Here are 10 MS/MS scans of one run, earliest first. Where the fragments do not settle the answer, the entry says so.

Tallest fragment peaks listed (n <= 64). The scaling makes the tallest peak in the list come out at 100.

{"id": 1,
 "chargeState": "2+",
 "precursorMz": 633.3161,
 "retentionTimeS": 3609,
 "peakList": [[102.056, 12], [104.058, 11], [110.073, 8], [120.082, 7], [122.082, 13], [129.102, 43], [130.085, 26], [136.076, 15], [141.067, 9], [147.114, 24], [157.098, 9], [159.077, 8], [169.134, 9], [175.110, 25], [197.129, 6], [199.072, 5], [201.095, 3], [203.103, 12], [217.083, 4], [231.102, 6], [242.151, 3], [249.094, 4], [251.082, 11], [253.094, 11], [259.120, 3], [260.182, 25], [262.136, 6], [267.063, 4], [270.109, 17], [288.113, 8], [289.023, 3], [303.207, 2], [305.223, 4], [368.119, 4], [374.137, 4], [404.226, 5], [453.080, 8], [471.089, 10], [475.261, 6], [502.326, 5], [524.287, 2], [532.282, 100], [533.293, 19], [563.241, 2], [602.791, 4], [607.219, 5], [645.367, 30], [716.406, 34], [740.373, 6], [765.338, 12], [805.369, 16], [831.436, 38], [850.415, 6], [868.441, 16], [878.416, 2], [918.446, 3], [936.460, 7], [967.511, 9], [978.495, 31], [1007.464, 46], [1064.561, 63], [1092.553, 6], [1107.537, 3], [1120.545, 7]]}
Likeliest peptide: ASEFDALGAQTR [strong, 90%]
Theoretical neutral mass: 1264.6048 Da
Precursor mass error: +10.2 ppm
From protein: RuvB-like helicase (GSPATT00018773001, A0DNG0)
Measured neutral mass: 1264.618 Da
Residues whose order the peaks leave open: A1-S2, Q10-R12
Interpreted peaks:
- 102.056: imm. E
- 120.082: imm. F
- 141.067: b2-H2O
- 159.077: b2
- 242.151: ALG internal
- 270.109: b3-H2O
- 404.226: y3
- 475.261: y4
- 532.282: y5
- 645.367: y6
- 716.406: y7
- 831.436: y8
- 978.495: y9
- 1107.537: y10

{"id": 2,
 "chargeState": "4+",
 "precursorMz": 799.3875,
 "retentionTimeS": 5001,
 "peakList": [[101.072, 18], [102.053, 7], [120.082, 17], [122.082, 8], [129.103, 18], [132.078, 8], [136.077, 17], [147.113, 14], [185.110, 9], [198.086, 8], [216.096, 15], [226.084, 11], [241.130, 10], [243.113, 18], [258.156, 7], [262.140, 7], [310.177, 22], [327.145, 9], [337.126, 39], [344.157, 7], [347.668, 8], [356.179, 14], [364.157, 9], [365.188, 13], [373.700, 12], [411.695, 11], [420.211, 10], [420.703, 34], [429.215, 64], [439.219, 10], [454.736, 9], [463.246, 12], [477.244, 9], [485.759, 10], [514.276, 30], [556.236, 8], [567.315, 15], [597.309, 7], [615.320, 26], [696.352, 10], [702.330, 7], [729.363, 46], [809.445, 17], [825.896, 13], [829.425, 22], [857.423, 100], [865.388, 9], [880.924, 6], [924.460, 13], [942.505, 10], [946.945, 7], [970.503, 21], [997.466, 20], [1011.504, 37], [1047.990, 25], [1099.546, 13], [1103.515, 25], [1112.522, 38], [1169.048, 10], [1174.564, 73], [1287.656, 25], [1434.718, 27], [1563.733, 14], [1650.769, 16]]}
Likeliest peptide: TRQQTNQIETTNQSEFIYSDIEKEYK via the M+1 peak [very strong, 99%]
Theoretical neutral mass: 3192.5211 Da
From protein: KOW domain-containing protein (GSPATT00023145001, A0E3V5)
Measured neutral mass: 3193.521 Da (M+1 peak)
Residues whose order the peaks leave open: T1-R2, N12-Q13
Interpreted peaks:
- 101.072: imm. Q
- 120.082: imm. F
- 129.103: y1-H2O
- 136.077: imm. Y
- 147.113: y1
- 198.086: TN-H2O internal
- 216.096: TN internal
- 241.130: b2-NH3
- 258.156: b2
- 310.177: y2
- 344.157: QTN internal
- 356.179: b6-H2O++
- 365.188: b6++
- 420.211: b7-H2O++
- 420.703: b7-NH3++
- 429.215: b7++
- 439.219: y3
- 477.244: b8-NH3++
- 485.759: b8++
- 514.276: b4
- 567.315: y4
- 597.309: b5-H2O
- 615.320: b5
- 696.352: y5
- 729.363: b6
- 809.445: y6
- 825.896: y13++
- 829.425: a7
- 857.423: b7
- 880.924: y14-H2O++
- 924.460: y7
- 946.945: y15++
- 970.503: b8
- 997.466: y16++
- 1011.504: y8
- 1047.990: y17++
- 1099.546: b9
- 1103.515: y18-H2O++
- 1112.522: y18++
- 1169.048: y19++
- 1174.564: y9
- 1287.656: y10
- 1434.718: y11
- 1563.733: y12
- 1650.769: y13

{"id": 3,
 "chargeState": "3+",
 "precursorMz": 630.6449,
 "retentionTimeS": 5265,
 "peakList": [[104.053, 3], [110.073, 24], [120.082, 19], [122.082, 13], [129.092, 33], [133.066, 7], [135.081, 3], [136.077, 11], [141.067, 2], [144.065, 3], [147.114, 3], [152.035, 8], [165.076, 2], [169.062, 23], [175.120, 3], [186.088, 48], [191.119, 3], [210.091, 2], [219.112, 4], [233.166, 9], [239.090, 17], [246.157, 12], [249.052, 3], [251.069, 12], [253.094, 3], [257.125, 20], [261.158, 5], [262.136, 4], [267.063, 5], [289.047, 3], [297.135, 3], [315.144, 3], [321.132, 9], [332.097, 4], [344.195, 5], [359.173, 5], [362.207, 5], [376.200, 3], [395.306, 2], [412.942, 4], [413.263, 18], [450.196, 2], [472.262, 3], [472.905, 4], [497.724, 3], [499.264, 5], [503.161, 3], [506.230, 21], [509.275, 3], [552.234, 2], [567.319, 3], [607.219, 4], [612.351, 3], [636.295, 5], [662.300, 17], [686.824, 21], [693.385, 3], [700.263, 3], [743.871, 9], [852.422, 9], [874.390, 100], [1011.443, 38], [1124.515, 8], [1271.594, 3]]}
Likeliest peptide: GQAFITFIHPDSAEEAR via the M+1 peak [very strong, 99%]
Theoretical neutral mass: 1887.9115 Da
From protein: Polyadenylate-binding protein (GSPATT00004209001, A0EDH3)
Measured neutral mass: 1888.913 Da (M+1 peak)
Residues whose order the peaks leave open: G1-Q2, F4-I5, P10-D11, S12-E15
Interpreted peaks:
- 110.073: imm. H
- 120.082: imm. F
- 169.062: b2-NH3
- 175.120: y1
- 186.088: b2
- 191.119: AF-CO internal
- 219.112: AF internal
- 233.166: FI-CO internal
- 246.157: y2
- 257.125: b3
- 261.158: FI internal
- 344.195: FIT-H2O internal
- 362.207: FIT internal
- 497.724: y9-NH3++
- 499.264: b5-H2O
- 506.230: y9++
- 509.275: FITF internal
- 636.295: y11++
- 662.300: y6
- 686.824: y12++
- 852.422: y15++
- 874.390: y8
- 1011.443: y9
- 1124.515: y10
- 1271.594: y11

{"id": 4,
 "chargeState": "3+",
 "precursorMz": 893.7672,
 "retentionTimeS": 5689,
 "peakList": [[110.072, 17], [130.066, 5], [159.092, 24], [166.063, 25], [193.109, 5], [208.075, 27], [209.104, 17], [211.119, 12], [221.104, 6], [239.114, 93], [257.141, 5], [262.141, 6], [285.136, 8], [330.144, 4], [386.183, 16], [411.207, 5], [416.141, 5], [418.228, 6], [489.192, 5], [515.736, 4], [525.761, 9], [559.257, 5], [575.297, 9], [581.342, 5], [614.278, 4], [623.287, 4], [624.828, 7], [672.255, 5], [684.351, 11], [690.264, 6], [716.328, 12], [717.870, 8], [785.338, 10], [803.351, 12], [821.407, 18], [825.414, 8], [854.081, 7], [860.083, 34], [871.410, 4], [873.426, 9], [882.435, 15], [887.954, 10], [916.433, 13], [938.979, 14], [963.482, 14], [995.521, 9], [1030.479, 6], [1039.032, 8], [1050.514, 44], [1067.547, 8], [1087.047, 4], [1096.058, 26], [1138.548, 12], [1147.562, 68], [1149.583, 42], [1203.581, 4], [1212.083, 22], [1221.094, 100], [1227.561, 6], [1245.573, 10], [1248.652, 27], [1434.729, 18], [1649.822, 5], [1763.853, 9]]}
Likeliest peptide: SQVQMLEQERNQSLMKLEESDR via the M+1 peak [very weak, 35%] / anything else [moderate, 65%]
Measured neutral mass: 2678.280 Da (M+1 peak)
Interpreted peaks:
- 489.192: y4-NH3
- 1087.047: b18++

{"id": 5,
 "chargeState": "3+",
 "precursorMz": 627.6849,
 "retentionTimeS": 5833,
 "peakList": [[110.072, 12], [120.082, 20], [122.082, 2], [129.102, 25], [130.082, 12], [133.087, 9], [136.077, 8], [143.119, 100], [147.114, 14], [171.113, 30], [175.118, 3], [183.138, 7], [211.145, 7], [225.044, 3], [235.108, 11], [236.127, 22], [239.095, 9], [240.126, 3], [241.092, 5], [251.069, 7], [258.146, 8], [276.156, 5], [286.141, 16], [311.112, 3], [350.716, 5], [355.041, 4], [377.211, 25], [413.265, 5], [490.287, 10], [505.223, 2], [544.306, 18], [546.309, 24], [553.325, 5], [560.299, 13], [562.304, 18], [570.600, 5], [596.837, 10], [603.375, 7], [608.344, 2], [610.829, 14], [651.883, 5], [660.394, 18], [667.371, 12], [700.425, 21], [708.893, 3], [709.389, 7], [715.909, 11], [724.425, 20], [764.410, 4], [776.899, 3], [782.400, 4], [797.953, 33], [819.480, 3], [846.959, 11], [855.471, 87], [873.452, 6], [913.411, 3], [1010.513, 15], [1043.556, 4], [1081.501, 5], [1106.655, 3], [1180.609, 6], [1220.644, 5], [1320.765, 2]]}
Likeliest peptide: GLDFQNVLRHPLITEK via the M+1 peak [very strong, 99%]
Theoretical neutral mass: 1879.0316 Da
Measured neutral mass: 1880.033 Da (M+1 peak)
Residues whose order the peaks leave open: N6-R9, I13-T14
Interpreted peaks:
- 110.072: imm. H
- 120.082: imm. F
- 129.102: y1-H2O
- 143.119: a2
- 147.114: y1
- 171.113: b2
- 211.145: PL internal
- 258.146: a3
- 276.156: y2
- 286.141: b3
- 350.716: y6++
- 490.287: y4
- 603.375: y5
- 608.344: y15+++
- 651.883: y11-NH3++
- 660.394: y11++
- 700.425: y6
- 715.909: y12-NH3++
- 724.425: y12++
- 797.953: y13++
- 819.480: y7-H2O
- 846.959: y14-NH3++
- 855.471: y14++
- 1043.556: b9

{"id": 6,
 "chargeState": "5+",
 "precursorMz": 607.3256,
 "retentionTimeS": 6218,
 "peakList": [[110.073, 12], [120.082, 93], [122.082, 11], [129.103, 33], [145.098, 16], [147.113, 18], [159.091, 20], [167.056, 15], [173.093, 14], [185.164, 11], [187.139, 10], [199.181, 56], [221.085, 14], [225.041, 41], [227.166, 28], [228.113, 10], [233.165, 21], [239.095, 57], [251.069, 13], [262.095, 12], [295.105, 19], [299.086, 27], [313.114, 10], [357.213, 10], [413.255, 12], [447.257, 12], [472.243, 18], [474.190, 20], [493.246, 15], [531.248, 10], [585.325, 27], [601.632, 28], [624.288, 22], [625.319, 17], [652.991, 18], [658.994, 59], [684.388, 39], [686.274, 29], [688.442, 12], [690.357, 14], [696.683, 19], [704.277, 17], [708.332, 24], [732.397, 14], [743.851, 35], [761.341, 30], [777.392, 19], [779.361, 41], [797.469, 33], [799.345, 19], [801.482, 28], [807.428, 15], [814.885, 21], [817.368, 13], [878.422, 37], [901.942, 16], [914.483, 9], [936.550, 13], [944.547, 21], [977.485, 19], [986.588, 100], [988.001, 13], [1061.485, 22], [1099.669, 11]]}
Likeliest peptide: VIKDIDIFITATGNKDIITAQHMSQMK via the M+1 peak [strong, 90%]
Theoretical neutral mass: 3030.5882 Da
From protein: Adenosylhomocysteinase (GSPATT00004317001, A0BCF6)
Measured neutral mass: 3031.592 Da (M+1 peak)
Residues whose order the peaks leave open: V1-D6, T12-I18, T19-Q21, S24-M26
Interpreted peaks:
- 110.073: imm. H
- 120.082: imm. F
- 129.103: y1-H2O
- 147.113: y1
- 185.164: a2
- 357.213: IKD internal
- 472.243: KDID internal
- 493.246: y4
- 531.248: y9++
- 601.632: y16+++
- 624.288: y5
- 625.319: y17+++
- 658.994: y18+++
- 684.388: b6
- 696.683: y19+++
- 761.341: y6
- 797.469: b7
- 901.942: y16++
- 944.547: b8
- 988.001: y18++
- 1061.485: y9

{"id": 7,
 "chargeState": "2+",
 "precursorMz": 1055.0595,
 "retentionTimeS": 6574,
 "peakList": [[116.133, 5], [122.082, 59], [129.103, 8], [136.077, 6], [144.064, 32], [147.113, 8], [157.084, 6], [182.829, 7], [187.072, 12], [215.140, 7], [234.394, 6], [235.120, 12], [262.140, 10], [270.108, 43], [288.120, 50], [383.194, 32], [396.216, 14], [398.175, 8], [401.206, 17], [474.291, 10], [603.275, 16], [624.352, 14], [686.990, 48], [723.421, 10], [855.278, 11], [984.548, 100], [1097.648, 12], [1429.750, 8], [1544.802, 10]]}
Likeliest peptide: DATLYGVQYIPHYIIVDK via the M+1 peak [strong, 90%]
Theoretical neutral mass: 2107.0990 Da
From protein: Thioredoxin domain-containing protein (GSPATT00016051001, A0DDU3)
Measured neutral mass: 2108.104 Da (M+1 peak)
Residues whose order the peaks leave open: D1-A2, Y5-Y9, P11-I14, I15-V16
Interpreted peaks:
- 129.103: y1-H2O
- 136.077: imm. Y
- 147.113: y1
- 187.072: b2
- 215.140: TL internal
- 235.120: PH internal
- 262.140: y2
- 270.108: b3-H2O
- 288.120: b3
- 383.194: b4-H2O
- 401.206: b4
- 474.291: y4
- 603.275: b6-H2O
- 624.352: PHYII internal
- 723.421: PHYIIV internal
- 984.548: y8
- 1097.648: y9

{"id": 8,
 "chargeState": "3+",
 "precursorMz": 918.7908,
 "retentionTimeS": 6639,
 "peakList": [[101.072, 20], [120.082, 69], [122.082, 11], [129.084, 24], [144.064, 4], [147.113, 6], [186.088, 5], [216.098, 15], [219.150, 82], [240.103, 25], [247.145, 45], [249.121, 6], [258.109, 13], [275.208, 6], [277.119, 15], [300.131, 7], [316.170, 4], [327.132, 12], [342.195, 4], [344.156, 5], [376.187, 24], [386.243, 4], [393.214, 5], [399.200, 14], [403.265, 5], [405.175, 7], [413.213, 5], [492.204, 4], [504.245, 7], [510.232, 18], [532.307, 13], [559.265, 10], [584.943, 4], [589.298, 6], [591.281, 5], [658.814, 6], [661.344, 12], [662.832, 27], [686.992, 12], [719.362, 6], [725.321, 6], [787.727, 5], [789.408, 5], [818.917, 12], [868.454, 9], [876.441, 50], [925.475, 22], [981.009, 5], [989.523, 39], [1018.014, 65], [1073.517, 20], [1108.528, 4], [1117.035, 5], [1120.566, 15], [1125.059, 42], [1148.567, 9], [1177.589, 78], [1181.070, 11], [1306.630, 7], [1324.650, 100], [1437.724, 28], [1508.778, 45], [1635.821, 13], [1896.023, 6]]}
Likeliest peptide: VFEQSQGQNVQAIFGMLSQEEQKK via the M+1 peak [very strong, 99%]
Theoretical neutral mass: 2752.3490 Da
From protein: TOG domain-containing protein (GSPATT00032141001, A0BTP2)
Measured neutral mass: 2753.351 Da (M+1 peak)
Residues whose order the peaks leave open: V1-F2, G7-Q8
Interpreted peaks:
- 101.072: imm. Q
- 120.082: imm. F
- 147.113: y1
- 186.088: QG internal
- 216.098: QS internal
- 219.150: a2
- 247.145: b2
- 249.121: FE-CO internal
- 258.109: EQ internal
- 275.208: y2
- 277.119: FE internal
- 300.131: GQN internal
- 344.156: QSQ internal
- 376.187: b3
- 386.243: y3-NH3
- 399.200: GQNV internal
- 403.265: y3
- 405.175: FEQ internal
- 413.213: NVQA internal
- 492.204: FEQS internal
- 504.245: b4
- 532.307: y4
- 589.298: y10++
- 591.281: b5
- 661.344: y5
- 662.832: y11++
- 789.408: y6
- 818.917: y14++
- 868.454: y15++
- 876.441: y7
- 925.475: y16++
- 989.523: y8
- 1018.014: y18++
- 1073.517: y19-NH3++
- 1117.035: y20-NH3++
- 1120.566: y9
- 1177.589: y10
- 1181.070: y21-NH3++
- 1306.630: y11-H2O
- 1324.650: y11
- 1437.724: y12
- 1508.778: y13

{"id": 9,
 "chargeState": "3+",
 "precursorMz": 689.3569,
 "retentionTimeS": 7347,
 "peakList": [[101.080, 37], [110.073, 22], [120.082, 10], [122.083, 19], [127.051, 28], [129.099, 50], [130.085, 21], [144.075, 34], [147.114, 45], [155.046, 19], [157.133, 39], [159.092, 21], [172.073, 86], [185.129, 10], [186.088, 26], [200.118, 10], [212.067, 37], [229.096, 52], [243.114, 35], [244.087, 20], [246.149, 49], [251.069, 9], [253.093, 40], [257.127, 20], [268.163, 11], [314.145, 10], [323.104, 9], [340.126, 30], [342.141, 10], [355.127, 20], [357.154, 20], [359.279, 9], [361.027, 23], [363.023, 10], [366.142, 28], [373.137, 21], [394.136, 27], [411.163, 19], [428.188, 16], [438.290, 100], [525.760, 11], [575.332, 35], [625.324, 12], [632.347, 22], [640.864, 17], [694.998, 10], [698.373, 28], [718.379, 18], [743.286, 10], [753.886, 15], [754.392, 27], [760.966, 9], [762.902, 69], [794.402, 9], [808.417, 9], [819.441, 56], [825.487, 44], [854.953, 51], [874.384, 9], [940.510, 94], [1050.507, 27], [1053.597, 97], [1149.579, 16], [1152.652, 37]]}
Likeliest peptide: NGGQAIEDQVIDHISELVK via the M+1 peak [very strong, 99%]
Theoretical neutral mass: 2064.0487 Da
Measured neutral mass: 2065.049 Da (M+1 peak)
Residues whose order the peaks leave open: N1-G2, H13-I14, S15-V18
Interpreted peaks:
- 110.073: imm. H
- 130.085: y1-NH3
- 144.075: a2
- 147.114: y1
- 155.046: b2-NH3
- 157.133: AI-CO internal
- 172.073: b2
- 185.129: AI internal
- 186.088: GQ internal
- 212.067: b3-NH3
- 229.096: b3
- 253.093: DH internal
- 314.145: GGQA internal
- 340.126: b4-NH3
- 355.127: EDQ-H2O internal
- 357.154: b4
- 373.137: EDQ internal
- 411.163: b5-NH3
- 428.188: b5
- 575.332: y5
- 632.347: y11-NH3++
- 640.864: y11++
- 698.373: y12++
- 753.886: y13-H2O++
- 754.392: y13-NH3++
- 762.902: y13++
- 819.441: y14++
- 825.487: y7
- 854.953: y15++
- 940.510: y8
- 1053.597: y9
- 1152.652: y10

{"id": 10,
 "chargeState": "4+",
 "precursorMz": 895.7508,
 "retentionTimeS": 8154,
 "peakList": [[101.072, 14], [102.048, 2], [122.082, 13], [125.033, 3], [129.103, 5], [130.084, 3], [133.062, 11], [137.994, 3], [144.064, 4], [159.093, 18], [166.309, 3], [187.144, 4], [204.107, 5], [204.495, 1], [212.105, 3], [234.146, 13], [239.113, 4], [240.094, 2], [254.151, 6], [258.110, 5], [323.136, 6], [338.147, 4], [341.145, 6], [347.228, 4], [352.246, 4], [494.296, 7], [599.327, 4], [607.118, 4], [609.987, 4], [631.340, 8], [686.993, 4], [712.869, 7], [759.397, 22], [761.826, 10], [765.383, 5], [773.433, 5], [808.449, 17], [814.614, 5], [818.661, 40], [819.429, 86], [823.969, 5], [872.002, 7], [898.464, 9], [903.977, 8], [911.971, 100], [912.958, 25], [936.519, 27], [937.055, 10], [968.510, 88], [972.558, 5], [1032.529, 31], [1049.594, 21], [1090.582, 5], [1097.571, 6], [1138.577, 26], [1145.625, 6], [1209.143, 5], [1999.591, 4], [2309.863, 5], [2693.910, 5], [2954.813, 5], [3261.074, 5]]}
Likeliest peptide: EAHKLSLKQPVNSLTILATDEQLLQSVQFLSK via the M+1 peak [strong, 90%]
Theoretical neutral mass: 3577.9719 Da
Measured neutral mass: 3578.974 Da (M+1 peak)
Residues whose order the peaks leave open: E1-H3, K4-L14, T19-Q22, S26-Q28, S31-K32
Interpreted peaks:
- 101.072: imm. Q
- 129.103: y1-H2O
- 234.146: y2
- 338.147: b3
- 347.228: y3
- 494.296: y4
- 759.397: y13-NH3++
- 773.433: b14++
- 808.449: y7
- 823.969: b15++
- 872.002: b16-NH3++
- 936.519: y8
- 937.055: b17++
- 972.558: b18++
- 1049.594: y9
- 1209.143: b22++

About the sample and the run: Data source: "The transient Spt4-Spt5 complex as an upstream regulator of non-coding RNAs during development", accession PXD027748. The sample was prepared from Paramecium tetraurelia. The study examines the role of the Spt4-Spt5 elongation complex in germline non-coding transcription during meiosis in Paramecium tetraurelia. Cells expressing 3xFLAG-tagged Spt4mB or Spt5m, and control cells, were harvested at the start of the sexual cycle, and anti-FLAG pull-downs were analysed by mass spectrometry to identify interacting proteins. Conditions of this sample: material: whole-cell extract; time: beginning of sexual cycle (meiosis); medium: WGP medium, then starved; extract: anti-FLAG immunoprecipitate. Cleavage enzyme: trypsin. Acquisition instrument: Q Exactive.